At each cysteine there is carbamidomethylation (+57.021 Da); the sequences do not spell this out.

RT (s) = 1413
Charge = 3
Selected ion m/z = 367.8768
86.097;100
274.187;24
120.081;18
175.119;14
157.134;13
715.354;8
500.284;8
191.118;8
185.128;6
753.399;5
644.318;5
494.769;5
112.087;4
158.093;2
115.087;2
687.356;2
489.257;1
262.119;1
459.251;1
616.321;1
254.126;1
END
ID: IAFNRPEVR, 0.99
Modifications: none; Intensity explained: 88%; Bonds covered: 5 of 8; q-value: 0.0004; Measured neutral mass: 1100.609 Da; Order not fixed by the main ion series: F3-R5, P6-E7
Fragment matches:
175.119: y1+
274.187: y2+
500.284: y4+
459.251: y7++
494.769: y8++
185.128: b2+
158.093: y1-NH3+
753.399: y6-NH3+
157.134: a2+
262.119: internal FN
489.257: internal AFNR
86.097: Imm-L/I
112.087: Imm-R-NH3
120.081: Imm-F

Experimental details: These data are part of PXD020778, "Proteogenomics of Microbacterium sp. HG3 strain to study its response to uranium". Organism of origin: Microbacterium sp. Sample details: strain: HG3. The protein sample was treated with trypsin for digestion. For these measurements the instrument was Q Exactive HF.